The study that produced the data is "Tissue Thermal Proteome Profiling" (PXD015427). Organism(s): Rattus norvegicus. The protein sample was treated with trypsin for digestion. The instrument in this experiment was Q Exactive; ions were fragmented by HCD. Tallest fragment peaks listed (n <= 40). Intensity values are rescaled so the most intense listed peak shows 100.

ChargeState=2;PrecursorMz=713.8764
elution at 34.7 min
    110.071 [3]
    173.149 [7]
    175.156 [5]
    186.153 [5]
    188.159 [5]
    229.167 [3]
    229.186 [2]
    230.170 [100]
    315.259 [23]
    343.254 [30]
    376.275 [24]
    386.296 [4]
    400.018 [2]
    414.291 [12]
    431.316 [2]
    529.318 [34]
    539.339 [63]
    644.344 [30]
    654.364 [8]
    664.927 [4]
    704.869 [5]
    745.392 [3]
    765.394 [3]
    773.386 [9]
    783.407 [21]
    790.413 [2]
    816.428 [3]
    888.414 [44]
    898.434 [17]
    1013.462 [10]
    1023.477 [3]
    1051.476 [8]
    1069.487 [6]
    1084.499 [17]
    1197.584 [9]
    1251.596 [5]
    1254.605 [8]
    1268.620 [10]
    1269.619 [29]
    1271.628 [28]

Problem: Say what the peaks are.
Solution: {"y1 +K[TMT6plex]": 376.275, "y2 +Y": 539.339, "y3 +D": 654.364, "y4 +E": 783.407, "y5 +D": 898.434, "y6 +D": 1013.462, "y7 +A": 1084.499, "b1 +[TMT6plex]-L": 343.254, "b2 +A": 414.291, "b3 +D": 529.318, "b4 +D": 644.344, "b5 +E": 773.386, "b6 +D": 888.414, "b7 +Y": 1051.476, "y4-H2O": 765.394, "a1": 315.259, "a2": 386.296, "a5": 745.392, "a7": 1023.477, "precursor-H2O^2+": 704.869, "tag ion": 230.170}

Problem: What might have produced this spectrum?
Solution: [TMT6plex]-LADDEDYK[TMT6plex] [secure]

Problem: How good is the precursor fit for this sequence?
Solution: Taking 713.8769 as the calculated m/z, the error equals -0.8 ppm.